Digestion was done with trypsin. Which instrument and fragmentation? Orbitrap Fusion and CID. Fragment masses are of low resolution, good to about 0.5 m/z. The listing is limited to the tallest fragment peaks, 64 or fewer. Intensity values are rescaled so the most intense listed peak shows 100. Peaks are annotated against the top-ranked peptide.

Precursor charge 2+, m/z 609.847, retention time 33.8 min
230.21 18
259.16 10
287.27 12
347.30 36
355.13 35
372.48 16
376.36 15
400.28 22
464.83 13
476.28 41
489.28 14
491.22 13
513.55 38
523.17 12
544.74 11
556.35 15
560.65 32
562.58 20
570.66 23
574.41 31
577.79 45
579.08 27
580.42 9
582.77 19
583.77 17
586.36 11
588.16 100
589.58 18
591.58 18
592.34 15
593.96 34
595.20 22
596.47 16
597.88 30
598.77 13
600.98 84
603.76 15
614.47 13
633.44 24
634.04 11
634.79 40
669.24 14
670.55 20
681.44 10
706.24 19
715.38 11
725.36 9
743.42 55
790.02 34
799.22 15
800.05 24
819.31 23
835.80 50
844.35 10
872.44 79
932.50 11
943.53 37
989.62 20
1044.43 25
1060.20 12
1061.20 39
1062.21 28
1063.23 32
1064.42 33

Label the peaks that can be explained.
347.30: y3; 476.28: y4; 706.24: y6; 819.31: y7; 932.50: y8; 287.27: b1; 400.28: b2; 513.55: b3; 614.47: b4; 743.42: b5; 872.44: b6; 943.53: b7; 1044.43: b8; 596.47: b4-H2O; 725.36: b5-H2O; 259.16: a1 or y2-NH3; 600.98: parent-H2O++

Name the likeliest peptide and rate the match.
1) (+229.16)-GLLTEEATR, 99%